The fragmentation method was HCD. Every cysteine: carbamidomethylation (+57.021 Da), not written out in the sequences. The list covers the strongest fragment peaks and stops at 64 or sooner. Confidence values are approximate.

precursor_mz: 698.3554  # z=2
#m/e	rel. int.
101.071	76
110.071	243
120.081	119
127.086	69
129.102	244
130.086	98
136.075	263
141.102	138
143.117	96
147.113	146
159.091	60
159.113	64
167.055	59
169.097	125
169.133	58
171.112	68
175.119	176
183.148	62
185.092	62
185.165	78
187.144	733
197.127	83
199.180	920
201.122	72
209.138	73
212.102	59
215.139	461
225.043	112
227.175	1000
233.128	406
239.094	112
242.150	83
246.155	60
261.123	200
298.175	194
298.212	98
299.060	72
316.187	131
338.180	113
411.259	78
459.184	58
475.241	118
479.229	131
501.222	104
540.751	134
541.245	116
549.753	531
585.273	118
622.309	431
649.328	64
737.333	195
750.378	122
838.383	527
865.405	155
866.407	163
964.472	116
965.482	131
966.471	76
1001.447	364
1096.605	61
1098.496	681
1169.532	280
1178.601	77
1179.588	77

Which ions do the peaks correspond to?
{"227.18": "b2", "199.18": "a2", "1098.50": "y8", "549.75": "y8²⁺", "838.38": "y6", "622.31": "y4", "233.13": "internal PY-CO", "1001.45": "y7", "1169.53": "y9", "136.08": "Y immonium", "110.07": "H immonium", "261.12": "internal PY", "737.33": "y5", "175.12": "y1", "141.10": "internal AP-CO", "540.75": "y8-H2O²⁺", "169.10": "internal AP", "120.08": "F immonium", "585.27": "y9²⁺", "475.24": "y3", "541.25": "y8-NH3²⁺", "338.18": "y2", "501.22": "y7²⁺", "298.21": "b3"}

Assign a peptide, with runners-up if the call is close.
ILAPYTDFHYR
Confidence in the match: 99%

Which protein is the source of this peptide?
Rapamycin-insensitive companion of mTOR (RICTOR, Q6R327), residues 253 to 263.

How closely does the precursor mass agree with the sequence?
Theoretical m/z = 698.3564, thus error = -1.5 ppm.

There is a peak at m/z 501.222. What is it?
The peak at m/z 501.222 belongs to y7²⁺, i.e. the last 7 residues (YTDFHYR), charge 2+.

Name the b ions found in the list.
b2 and b3.